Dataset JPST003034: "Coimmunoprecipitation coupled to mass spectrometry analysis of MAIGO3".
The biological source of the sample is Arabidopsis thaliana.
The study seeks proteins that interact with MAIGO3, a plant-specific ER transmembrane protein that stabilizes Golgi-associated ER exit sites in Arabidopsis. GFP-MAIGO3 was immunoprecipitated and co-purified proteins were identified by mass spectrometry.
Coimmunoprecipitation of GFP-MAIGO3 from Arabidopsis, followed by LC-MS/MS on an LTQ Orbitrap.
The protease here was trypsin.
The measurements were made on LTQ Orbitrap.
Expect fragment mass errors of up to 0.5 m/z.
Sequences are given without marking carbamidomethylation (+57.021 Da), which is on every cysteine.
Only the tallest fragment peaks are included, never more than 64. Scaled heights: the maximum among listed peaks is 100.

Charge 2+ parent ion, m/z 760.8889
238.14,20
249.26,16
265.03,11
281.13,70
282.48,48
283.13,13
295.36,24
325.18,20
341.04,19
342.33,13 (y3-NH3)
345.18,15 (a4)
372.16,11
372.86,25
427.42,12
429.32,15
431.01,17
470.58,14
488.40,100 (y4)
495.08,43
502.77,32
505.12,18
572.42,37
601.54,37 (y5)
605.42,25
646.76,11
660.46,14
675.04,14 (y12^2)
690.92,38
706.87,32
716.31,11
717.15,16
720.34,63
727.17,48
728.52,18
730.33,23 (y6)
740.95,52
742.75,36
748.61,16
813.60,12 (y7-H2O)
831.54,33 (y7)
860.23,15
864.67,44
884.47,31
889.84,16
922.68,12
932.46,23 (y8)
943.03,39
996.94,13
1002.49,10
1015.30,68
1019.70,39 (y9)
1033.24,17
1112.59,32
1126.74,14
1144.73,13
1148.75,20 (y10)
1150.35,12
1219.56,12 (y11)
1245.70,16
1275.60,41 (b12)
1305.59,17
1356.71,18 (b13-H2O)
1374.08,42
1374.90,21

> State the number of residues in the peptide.
14 residues.

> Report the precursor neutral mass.
1519.763 Da, the result of (m/z minus 1.00728) times 2.

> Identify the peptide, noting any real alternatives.
ATEAESTTELELVK
Reliability: near certain
Lower-ranked matches: -

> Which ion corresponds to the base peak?
The annotation at m/z 488.40 is y4, which stands for the last 4 residues (ELVK), charge 1+.